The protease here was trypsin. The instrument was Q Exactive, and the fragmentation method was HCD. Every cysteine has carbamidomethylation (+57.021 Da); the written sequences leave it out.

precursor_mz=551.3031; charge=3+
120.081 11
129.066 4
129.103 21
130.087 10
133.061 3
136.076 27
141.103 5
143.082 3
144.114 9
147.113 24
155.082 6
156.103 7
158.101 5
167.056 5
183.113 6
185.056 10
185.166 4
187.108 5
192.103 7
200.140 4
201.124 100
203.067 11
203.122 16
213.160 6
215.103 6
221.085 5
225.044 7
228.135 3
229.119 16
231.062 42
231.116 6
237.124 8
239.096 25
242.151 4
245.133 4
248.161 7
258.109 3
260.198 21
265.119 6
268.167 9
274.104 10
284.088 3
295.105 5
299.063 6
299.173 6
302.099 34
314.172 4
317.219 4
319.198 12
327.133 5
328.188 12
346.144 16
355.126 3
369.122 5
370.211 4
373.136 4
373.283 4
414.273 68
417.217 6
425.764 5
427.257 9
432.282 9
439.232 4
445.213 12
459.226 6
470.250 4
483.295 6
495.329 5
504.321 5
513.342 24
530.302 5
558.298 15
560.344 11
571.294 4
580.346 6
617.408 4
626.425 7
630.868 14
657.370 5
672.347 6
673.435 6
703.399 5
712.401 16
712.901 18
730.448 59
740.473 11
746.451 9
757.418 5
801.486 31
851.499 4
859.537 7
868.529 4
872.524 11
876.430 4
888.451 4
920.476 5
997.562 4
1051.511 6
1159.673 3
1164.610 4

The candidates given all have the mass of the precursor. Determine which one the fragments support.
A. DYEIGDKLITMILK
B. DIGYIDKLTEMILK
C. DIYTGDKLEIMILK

The answer is C, DIYTGDKLEIMILK. Matches among the b and y ions: 4 for A, 6 for B and 12 for C.

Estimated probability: 0.99
Annotated peaks: {"147.113": "y1", "260.198": "y2", "373.283": "y3", "504.321": "y4", "617.408": "y5", "746.451": "y6", "859.537": "y7", "1159.673": "y10", "580.346": "y10++", "630.868": "y11++", "712.401": "y12++", "229.119": "b2", "129.103": "y1-H2O", "130.087": "y1-NH3", "703.399": "y12-H2O++", "888.451": "b8-H2O", "201.124": "a2", "274.104": "internal-TGD", "136.076": "Imm-Y", "712.901": "y12++ M+1"}